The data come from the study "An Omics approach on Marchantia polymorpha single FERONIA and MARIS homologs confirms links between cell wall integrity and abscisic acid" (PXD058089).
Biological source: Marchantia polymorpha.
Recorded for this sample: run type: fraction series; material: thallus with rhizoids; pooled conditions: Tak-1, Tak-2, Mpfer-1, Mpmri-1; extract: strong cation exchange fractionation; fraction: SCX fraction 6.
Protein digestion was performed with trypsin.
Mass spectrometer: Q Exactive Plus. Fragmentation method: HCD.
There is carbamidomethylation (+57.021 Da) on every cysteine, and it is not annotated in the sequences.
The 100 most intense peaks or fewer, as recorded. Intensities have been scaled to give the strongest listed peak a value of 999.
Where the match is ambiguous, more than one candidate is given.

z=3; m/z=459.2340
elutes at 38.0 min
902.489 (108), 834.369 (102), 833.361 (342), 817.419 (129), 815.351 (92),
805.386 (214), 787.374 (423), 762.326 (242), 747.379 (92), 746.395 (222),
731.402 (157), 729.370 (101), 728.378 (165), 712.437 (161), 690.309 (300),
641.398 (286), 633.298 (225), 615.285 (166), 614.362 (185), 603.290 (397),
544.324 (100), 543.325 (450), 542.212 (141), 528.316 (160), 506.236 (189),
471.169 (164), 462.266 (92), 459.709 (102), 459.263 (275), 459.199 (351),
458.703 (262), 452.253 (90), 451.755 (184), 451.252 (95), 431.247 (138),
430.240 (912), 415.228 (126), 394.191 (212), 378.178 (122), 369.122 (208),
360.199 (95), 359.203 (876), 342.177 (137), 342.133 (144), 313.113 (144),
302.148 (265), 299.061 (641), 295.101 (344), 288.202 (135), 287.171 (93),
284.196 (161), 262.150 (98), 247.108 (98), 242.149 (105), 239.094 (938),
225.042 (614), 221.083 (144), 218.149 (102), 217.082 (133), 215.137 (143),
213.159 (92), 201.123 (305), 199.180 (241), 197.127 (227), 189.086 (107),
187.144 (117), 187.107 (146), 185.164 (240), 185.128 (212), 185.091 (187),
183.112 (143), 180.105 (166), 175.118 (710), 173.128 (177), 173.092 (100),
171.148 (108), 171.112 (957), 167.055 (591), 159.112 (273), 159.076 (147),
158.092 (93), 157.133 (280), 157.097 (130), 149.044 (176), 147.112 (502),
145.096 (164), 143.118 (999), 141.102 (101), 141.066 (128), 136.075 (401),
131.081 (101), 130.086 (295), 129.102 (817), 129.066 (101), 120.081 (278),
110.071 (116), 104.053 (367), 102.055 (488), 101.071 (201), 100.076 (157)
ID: KYPDEEAIAPSR
Conf.: 99%
Modifications: none; Error: +1.6 ppm; Backbone bonds with an ion: 6 of 11; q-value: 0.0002; Neutral mass: 1374.680 Da; Stretches of unproven order: K1-E6
Peak labels: imm. E at 102.06, imm. Y at 136.08, y1-NH3 at 158.09, y1 at 175.12, y3(2+) at 180.11, y2 at 262.15, y3-NH3 at 342.18, y3 at 359.20, y4 at 430.24, y4 isotope at 431.25, int PDEE at 471.17, int PDEEA at 542.21, y5 at 543.33, y5 isotope at 544.32, y6 at 614.36, b6 at 762.33, b7-H2O at 815.35, b7 at 833.36, b7 isotope at 834.37